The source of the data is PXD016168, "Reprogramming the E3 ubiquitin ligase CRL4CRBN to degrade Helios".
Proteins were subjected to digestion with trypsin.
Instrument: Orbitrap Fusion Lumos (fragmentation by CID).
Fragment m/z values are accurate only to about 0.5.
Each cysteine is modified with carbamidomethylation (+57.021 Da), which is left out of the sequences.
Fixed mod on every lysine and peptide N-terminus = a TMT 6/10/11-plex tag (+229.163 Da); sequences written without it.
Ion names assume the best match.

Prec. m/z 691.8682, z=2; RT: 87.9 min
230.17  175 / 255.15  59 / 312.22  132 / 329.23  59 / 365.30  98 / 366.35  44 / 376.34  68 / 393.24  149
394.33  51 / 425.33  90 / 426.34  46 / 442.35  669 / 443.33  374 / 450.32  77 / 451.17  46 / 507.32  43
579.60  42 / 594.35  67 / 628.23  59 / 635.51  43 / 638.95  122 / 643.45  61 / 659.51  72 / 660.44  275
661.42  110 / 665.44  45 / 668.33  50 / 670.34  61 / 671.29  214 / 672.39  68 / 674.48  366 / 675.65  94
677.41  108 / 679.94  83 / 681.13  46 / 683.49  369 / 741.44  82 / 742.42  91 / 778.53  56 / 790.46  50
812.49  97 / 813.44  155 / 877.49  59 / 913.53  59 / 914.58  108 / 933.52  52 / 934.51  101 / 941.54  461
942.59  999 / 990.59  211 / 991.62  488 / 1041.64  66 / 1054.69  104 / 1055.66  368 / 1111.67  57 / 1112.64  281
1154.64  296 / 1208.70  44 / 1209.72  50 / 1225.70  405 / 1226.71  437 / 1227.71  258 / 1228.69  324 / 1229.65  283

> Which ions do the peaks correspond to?
442.35	y4
941.54	b7
990.59	y10
393.24	b1
312.22	y3-NH3
1054.69	b8
365.30	a1
812.49	b6
425.33	y4-NH3
741.44	b5
450.32	b2
594.35	b4
329.23	y3
255.15	y2-NH3
913.53	a7
1111.67	b9
933.52	y9
394.33	b1+i
1208.70	b10
507.32	b3

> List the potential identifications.
YGGSFAELGPR
Confidence in the match: 0.99
Close rivals: none in contention

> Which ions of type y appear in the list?
y3, y4, y9 and y10.

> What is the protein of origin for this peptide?
Lysine-specific demethylase 6B (KDM6B, O15054), residues 136 to 146.

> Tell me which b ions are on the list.
b1, b2, b3, b4, b5, b6, b7, b8, b9 and b10.